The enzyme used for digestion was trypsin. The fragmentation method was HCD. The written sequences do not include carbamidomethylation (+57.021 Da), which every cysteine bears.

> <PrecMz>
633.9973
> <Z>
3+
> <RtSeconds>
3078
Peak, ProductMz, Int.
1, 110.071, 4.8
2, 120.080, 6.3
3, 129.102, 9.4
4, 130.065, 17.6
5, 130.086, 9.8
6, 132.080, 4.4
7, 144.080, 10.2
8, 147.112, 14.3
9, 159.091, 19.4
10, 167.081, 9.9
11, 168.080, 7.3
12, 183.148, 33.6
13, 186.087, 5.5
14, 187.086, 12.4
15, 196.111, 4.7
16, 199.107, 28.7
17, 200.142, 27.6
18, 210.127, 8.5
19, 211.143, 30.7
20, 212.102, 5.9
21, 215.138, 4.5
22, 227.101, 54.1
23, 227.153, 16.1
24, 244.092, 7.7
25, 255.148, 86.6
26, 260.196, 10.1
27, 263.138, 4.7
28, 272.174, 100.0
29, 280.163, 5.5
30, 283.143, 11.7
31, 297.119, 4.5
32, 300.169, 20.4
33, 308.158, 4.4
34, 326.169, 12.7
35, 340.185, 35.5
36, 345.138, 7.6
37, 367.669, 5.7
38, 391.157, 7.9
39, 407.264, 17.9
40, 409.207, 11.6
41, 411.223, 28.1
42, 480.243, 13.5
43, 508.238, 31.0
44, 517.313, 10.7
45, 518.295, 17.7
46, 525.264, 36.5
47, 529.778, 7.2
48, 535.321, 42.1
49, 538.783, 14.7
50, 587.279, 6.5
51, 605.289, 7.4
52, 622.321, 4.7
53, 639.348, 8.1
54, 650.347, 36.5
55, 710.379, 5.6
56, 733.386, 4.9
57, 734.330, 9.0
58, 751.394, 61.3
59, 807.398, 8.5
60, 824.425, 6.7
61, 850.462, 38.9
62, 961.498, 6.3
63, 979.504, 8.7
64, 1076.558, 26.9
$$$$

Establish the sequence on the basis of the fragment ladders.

Converting the precursor at m/z 633.9973 (3+) to neutral mass gives 1898.970 Da.

With water plus a proton (19.018) as the starting point, the y ladder from the C-terminus reads:
y1 147.112: +128.094 = K
y2 260.196: +113.084 = L/I
y3 407.264: +147.068 = F
y4 535.321: +128.057 = Q
y5 650.347: +115.026 = maybe D
y6 751.394: +101.047 = T
y7 850.462: +99.068 = V
y8 979.504: +129.042 = E
y9 1076.558: +97.054 = P
Gap between the last y ion and the whole peptide (MH+): 823.42 = an unread stretch

b ladder from the N-terminus, baseline proton = 1.007:
b2 300.169: +299.162 = possibly L/I + W
b ion 639.348: +339.179 = an unread stretch
b ion 710.379: +71.031 = A
b ion 824.425: +114.046 = N

What the steps support is <299.162><339.179>ANPEVT<115.026>QFLK; they leave the rest open. Mass does not tell L from I, so L stands for either.

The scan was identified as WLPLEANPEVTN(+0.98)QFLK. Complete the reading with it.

- WL: calculated 299.163, observed 299.162
- PLE: calculated 339.179, observed 339.179
- N(+0.98): calculated 115.027, observed 115.026
Its calculated mass is 1898.978 Da, and the precursor gives 1898.970.

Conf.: 0.98
Fragment annotation:
120.080 Imm-F
129.102 y1-H2O+
130.086 y1-NH3+
147.112 y1+
159.091 Imm-W
183.148 internal LP-CO
186.087 internal AN
199.107 internal PE-CO
211.143 internal LP
212.102 internal NP
227.101 internal PE
244.092 internal N(+0.98)Q
260.196 y2+
272.174 a2+
300.169 b2+
308.158 internal PEV-H2O
326.169 internal PEV
340.185 internal PLE
345.138 internal TN(+0.98)Q
391.157 internal N(+0.98)QF
407.264 y3+
411.223 internal PLEA
517.313 y4-H2O+
518.295 y4-NH3+
525.264 internal PLEAN
529.778 y9-H2O++
535.321 y4+
538.783 y9++
622.321 y11-H2O++
639.348 b5+
650.347 y5+
710.379 b6+
733.386 y6-H2O+
751.394 y6+
807.398 b7-NH3+
824.425 b7+
850.462 y7+
961.498 y8-H2O+
979.504 y8+
1076.558 y9+